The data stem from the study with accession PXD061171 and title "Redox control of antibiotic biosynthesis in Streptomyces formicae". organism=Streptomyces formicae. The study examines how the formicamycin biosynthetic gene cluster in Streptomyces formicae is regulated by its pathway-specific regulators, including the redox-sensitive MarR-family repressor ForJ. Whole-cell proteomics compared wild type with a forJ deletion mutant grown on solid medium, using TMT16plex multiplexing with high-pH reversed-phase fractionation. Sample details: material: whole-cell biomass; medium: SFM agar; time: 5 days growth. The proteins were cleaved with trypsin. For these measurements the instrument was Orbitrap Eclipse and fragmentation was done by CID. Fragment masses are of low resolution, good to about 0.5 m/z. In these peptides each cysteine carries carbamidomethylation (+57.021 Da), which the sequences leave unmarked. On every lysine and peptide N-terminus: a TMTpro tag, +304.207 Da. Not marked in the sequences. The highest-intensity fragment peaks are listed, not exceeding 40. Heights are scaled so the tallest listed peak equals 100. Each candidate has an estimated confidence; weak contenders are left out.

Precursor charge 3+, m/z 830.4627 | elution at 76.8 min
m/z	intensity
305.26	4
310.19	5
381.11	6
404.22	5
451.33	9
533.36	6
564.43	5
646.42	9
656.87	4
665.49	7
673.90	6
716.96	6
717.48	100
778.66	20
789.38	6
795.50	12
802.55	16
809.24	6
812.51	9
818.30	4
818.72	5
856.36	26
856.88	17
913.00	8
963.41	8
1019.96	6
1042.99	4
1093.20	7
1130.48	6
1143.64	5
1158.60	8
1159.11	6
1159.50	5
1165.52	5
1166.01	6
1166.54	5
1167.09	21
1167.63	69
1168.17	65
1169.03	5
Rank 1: TAAAVDREVESYDLTLK
Confidence: 90%
Other candidates: none close
Chemical formula: C97[13C]14H183N23[15N]4O36 | Mass error: -0.3 ppm | Bonds covered: 6 of 16 | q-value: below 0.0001 | Protein: Peptidase S8/S53 domain-containing protein (KY5_5080, A0A291QEW0) | Position in protein: 611-627 | Measured neutral mass: 2488.366 Da | Order not fixed by the main ion series: T1-E10, Y12-D13
Interpreted peaks:
451.33: y1
564.43: y2
665.49: y3
778.66: y4
1143.64: y7
673.90: b10(2+)
717.48: b11(2+)
856.36: b13(2+)
913.00: b14(2+)
1019.96: b16(2+)